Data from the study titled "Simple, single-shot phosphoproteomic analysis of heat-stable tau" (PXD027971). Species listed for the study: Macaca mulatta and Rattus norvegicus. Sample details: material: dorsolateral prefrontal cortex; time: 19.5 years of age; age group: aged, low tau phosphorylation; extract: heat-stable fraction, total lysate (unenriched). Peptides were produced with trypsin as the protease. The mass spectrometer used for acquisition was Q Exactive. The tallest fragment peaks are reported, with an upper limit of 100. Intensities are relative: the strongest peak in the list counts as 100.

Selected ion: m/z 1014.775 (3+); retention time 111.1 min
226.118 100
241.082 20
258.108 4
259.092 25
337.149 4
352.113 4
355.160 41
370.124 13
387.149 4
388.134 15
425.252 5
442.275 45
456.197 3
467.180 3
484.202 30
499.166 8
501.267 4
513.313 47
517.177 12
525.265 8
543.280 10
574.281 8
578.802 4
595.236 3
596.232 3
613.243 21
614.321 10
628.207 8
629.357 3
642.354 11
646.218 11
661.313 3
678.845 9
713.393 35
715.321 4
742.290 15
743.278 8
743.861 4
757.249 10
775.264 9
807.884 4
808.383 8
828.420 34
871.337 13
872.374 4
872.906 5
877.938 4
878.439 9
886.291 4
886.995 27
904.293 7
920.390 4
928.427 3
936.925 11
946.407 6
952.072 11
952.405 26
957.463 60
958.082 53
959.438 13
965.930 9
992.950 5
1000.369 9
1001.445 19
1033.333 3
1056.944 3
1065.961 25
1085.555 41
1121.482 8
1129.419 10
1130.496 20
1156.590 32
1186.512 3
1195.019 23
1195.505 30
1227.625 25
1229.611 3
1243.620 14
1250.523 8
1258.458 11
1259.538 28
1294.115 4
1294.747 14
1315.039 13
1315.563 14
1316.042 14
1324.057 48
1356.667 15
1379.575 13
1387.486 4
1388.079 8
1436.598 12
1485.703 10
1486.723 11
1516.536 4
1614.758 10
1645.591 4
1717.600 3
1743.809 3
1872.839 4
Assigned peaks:
442.275	y4
513.313	y5 +A
642.354	y6 +E
713.393	y7 +A
828.420	y8 +D
957.463	y9 +E
1085.555	y10 +K
543.280	y10²⁺
1156.590	y11 +A
578.802	y11²⁺
1227.625	y12 +A
614.321	y12²⁺
1356.667	y13 +E
678.845	y13²⁺
1485.703	y14 +E
1614.758	y15 +E
807.884	y15²⁺
1743.809	y16 +E
1872.839	y17 +E
936.925	y17²⁺
1001.445	y18²⁺ +E
1065.961	y19²⁺ +E
1130.496	y20²⁺ +E
1195.019	y21²⁺ +E
1259.538	y22²⁺ +E
1324.057	y23²⁺ +E
1388.079	y24²⁺ +Q
1436.598	y25²⁺ +P
525.265	b5
425.252	y4-NH3
1121.482	y20-H2O²⁺
1186.512	y21-NH3²⁺
1250.523	y22-H2O²⁺
1315.039	y23-H2O²⁺
1379.575	y24-NH3²⁺
226.118	int PQ
241.082	int EE-H2O
258.108	int QE
259.092	int EE
337.149	int PQE-H2O
355.160	int PQE
370.124	int EEE-H2O
387.149	int QEE
388.134	int EEE
484.202	int PQEE
517.177	int EEEE
613.243	int PQEEE
742.290	int PQEEEE
Sequence: GLPQEEEEEEEEEEEAAKEDAEAPGIR
How sure: 99%
Mods: none; Formula: C124H192N32O57; Theoretical neutral mass: 3041.3109 Da; Matched intensity: 68%; Cleavages seen: 22 of 26; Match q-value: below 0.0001; Residues the ladder does not order: G1-L2, P24-R27